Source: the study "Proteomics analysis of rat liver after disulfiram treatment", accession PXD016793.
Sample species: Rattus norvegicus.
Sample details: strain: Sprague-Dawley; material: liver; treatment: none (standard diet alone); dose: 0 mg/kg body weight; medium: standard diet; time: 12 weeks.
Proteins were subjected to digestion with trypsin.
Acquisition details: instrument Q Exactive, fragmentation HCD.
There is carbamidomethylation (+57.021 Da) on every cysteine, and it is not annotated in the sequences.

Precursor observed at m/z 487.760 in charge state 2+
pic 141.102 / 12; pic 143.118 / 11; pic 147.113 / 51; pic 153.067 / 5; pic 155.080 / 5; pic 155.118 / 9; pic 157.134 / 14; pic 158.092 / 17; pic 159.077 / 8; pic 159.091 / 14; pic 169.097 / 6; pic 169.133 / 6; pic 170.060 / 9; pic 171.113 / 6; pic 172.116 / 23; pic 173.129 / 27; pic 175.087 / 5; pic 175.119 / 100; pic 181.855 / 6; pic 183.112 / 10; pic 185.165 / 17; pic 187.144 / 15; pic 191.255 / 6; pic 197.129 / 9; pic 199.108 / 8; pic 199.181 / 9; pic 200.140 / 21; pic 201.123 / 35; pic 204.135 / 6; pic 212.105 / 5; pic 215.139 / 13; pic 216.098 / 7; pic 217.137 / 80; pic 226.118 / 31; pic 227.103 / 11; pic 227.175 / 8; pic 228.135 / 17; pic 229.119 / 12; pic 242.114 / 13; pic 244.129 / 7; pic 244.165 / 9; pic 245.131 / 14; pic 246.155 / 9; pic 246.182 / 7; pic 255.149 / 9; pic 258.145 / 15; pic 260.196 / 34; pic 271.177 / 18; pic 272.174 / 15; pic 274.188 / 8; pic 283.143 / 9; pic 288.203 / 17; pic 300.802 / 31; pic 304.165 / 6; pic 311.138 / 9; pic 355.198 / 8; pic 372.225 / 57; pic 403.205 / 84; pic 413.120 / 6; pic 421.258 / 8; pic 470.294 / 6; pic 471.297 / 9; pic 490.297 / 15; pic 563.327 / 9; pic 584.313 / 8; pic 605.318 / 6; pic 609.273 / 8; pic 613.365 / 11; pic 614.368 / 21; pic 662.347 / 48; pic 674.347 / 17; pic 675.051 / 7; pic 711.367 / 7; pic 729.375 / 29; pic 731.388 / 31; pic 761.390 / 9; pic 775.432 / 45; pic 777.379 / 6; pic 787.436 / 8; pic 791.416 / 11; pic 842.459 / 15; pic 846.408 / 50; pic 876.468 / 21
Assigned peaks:
y1-NH3 158.092
y1 175.119
b2-H2O 226.118
b2-NH3 227.103
b2 244.129
y2 274.188
y3 421.258
y4 584.313
y5 731.388
y6 846.408
Possible sequences: {"KDFYFVR": "confident, 99%"}
Formula: C48H67N11O11; Theoretical neutral mass: 973.5022 Da; Matched intensity: 19%; Stretches of unproven order: none